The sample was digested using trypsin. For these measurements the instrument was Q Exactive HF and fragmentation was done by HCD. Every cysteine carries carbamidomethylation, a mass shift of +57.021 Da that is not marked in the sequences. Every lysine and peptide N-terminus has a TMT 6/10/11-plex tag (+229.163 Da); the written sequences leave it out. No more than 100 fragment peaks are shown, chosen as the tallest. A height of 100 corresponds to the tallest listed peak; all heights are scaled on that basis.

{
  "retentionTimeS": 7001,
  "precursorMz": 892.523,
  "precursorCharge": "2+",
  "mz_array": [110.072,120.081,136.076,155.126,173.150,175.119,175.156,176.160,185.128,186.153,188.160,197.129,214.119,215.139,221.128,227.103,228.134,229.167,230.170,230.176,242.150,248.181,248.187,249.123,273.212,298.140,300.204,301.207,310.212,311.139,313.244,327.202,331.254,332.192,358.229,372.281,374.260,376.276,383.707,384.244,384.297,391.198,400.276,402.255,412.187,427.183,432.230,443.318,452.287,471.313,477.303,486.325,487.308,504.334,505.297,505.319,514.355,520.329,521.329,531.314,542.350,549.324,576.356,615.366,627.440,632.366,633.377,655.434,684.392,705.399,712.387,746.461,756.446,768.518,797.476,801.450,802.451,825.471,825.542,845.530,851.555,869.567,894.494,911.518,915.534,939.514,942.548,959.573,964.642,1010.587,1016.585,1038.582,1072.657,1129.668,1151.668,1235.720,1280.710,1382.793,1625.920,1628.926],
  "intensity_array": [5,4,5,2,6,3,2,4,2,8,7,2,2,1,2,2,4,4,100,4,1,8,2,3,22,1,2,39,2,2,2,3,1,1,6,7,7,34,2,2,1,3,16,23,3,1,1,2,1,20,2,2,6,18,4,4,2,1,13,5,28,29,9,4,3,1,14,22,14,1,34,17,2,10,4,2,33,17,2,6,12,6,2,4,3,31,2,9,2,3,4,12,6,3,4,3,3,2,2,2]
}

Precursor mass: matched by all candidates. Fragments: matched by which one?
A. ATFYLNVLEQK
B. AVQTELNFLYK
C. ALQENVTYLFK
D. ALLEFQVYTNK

A, ATFYLNVLEQK.

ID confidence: confident
Peak labels: imm(F) (120.081), imm(Y) (136.076), NV internal (214.119), TF-CO internal (221.128), LN internal (228.134), cleaved tag (230.170), TF internal (249.123), a1 (273.212), b1 (301.207), FY internal (311.139), LNV internal (327.202), a2 (374.260), y1 (376.276), b2-H2O (384.244), YLN internal (391.198), b2 (402.255), TFY internal (412.187), y2-H2O (486.325), y2-NH3 (487.308), y2 (504.334), a3 (521.329), b3-H2O (531.314), b3 (549.324), y3-H2O (615.366), y3 (633.377), a4 (684.392), b4 (712.387), y4 (746.461), a5 (797.476), b5 (825.471), y5 (845.530), a6 (911.518), b6 (939.514), y6-NH3 (942.548), y6 (959.573), a7 (1010.587), b7 (1038.582), y7 (1072.657), b8 (1151.668), y8 (1235.720), b9 (1280.710), y9 (1382.793)